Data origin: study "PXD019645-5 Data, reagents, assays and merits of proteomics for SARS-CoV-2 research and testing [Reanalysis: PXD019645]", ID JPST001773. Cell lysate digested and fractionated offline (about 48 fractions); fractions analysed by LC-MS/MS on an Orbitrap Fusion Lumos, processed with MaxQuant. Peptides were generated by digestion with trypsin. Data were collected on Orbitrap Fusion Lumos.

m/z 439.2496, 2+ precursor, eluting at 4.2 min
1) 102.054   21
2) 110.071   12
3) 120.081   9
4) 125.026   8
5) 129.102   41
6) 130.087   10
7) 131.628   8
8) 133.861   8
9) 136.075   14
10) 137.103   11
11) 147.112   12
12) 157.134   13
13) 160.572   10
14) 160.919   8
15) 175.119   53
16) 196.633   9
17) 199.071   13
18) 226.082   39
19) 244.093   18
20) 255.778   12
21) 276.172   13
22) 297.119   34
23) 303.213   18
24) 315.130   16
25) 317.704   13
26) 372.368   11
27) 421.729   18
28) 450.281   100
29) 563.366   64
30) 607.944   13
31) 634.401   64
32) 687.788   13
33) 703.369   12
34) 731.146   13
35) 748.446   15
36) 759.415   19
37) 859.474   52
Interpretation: ENALFKR
Estimated confidence: 0.99
Modified residues: none | Molecular formula: C39H64N12O11 | Intensity explained: 60% | Precursor neutral mass: 876.485 Da | Order not fixed by the main ion series: none
Ion assignments: a1 (102.05) | Imm-F (120.08) | y1 (175.12) | b2-H2O (226.08) | b2 (244.09) | internal FK (276.17) | b3-H2O (297.12) | y2 (303.21) | b3 (315.13) | y5^2+ (317.70) | y3 (450.28) | y4 (563.37) | y5 (634.40) | b6 (703.37) | y6 (748.45)